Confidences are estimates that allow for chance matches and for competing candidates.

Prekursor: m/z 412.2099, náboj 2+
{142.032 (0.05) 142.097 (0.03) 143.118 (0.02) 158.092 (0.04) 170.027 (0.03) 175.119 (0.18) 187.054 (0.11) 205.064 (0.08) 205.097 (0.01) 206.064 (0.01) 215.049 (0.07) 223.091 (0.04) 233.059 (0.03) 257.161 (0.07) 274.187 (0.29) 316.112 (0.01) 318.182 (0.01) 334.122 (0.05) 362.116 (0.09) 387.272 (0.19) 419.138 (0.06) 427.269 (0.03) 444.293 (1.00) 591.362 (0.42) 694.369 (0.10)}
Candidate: ECFGLVR
Confidence in the match: near certain, 99%
Modified residues: none
Calculated mass: 822.4058 Da
Precursor mass error: -0.7 ppm
Bond coverage: 6 of 6
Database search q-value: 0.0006
Protein's organism: Homo sapiens
Neutral mass: 822.405 Da
Residues the ladder does not order: none
What each peak is: y1-17 = 158.092, y1 = 175.119, a2 = 205.064, int(FG) = 205.097, b2-18 = 215.049, b2 = 233.059, y2-17 = 257.161, y2 = 274.187, int(FGL) = 318.182, b3-18 = 362.116, y3 = 387.272, b4-18 = 419.138, y4-17 = 427.269, y4 = 444.293, y5 = 591.362, y6 = 694.369

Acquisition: The sample originates from Homo sapiens. For digestion, trypsin was used. MS instrument: Q Exactive. Charge deconvolution was applied to those fragments whose charge was readable.